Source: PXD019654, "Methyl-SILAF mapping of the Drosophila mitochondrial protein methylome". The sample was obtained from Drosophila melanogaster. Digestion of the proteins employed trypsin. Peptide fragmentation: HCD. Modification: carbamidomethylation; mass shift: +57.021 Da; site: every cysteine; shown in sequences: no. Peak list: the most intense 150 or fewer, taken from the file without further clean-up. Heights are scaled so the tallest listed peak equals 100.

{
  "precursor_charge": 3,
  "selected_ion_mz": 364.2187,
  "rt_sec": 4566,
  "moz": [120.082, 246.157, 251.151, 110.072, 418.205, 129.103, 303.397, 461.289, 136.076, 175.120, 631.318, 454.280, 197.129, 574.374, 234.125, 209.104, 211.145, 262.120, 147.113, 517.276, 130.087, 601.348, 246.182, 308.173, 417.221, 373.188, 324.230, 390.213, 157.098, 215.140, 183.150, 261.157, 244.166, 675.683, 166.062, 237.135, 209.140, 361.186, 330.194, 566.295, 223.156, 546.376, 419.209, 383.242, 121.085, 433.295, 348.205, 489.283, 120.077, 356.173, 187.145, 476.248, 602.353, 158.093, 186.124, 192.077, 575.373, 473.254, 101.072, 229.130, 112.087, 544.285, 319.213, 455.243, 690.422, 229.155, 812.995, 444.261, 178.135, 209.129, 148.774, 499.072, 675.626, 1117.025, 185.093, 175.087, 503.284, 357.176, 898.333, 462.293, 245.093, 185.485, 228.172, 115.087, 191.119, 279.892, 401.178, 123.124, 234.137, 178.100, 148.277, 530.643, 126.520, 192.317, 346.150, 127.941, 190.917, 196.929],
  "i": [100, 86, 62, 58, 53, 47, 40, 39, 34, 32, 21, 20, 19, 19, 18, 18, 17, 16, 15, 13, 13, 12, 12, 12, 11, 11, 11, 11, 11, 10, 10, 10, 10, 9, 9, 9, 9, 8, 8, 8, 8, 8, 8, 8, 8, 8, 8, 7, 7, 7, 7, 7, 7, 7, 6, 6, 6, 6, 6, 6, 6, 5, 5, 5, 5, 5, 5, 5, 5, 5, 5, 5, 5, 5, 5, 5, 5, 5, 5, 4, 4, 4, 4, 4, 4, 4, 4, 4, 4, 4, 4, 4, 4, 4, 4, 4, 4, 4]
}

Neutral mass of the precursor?
Take the m/z, subtract 1.00728, multiply what remains by 3, and you get 1089.634 Da.

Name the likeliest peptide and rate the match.
LHPLIVGN[Deamidated]AR
Estimated probability: 0.99
Other possibilities: n/a

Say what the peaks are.
175.12 is y1, 246.16 is y2, 361.19 is y3, 418.21 is y4, 517.28 is y5, 489.28 is y9++, 251.15 is b2, 348.21 is b3, 461.29 is b4, 574.37 is b5, 158.09 is y1-NH3, 229.13 is y2-NH3, 401.18 is y4-NH3, 330.19 is b3-H2O, 223.16 is a2, 433.30 is a4, 546.38 is a5, 324.23 is PLI internal, 110.07 is immonium H, 112.09 is immonium R-NH3, 419.21 is y4 13C, 462.29 is b4 13C, 575.37 is b5 13C

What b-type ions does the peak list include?
b2, b3, b4 and b5.

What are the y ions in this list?
y1, y2, y3, y4, y5 and y9.

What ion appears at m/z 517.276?
Identity of m/z 517.276: y5 - the last 5 residues (VGNAR), charge 1+.